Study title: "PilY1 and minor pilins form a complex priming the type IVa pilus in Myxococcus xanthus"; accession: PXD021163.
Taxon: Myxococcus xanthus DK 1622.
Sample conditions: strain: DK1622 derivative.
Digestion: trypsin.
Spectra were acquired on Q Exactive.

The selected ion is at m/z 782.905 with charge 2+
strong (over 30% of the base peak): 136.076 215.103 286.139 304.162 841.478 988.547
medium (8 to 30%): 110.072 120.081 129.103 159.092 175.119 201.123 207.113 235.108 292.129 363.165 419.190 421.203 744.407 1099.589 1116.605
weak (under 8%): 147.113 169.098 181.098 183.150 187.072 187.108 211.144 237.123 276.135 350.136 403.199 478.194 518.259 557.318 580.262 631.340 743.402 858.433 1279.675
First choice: VDAYQFPIIVDER, probability 99%
Formula: C72H109N17O22
Monoisotopic mass: 1563.7933 Da
Share of listed intensity explained: 81%
Backbone bonds with an ion: 10 of 12
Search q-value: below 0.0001
Protein match: Uncharacterized protein (MXAN_3158, Q1D7L2)
Protein positions: 178-190
Protein's organism: Myxococcus xanthus
Observed mass: 1563.795 Da
Residues whose order the peaks leave open: V1-D2, P7-I8
Fragment assignments:
  120.081 Imm-F
  136.076 Imm-Y
  175.119 y1+
  183.150 int(PI-CO)
  187.072 int(DA)
  187.108 a2+
  207.113 int(AY-CO)
  211.144 int(PI)
  215.103 b2+
  235.108 int(AY)
  276.135 int(QF)
  286.139 b3+
  292.129 int(YQ)
  304.162 y2+
  350.136 int(DAY)
  363.165 int(AYQ)
  419.190 y3+
  478.194 int(DAYQ)
  518.259 y4+
  631.340 y5+
  841.478 y7+
  988.547 y8+
  1099.589 y9-NH3+
  1116.605 y9+
  1279.675 y10+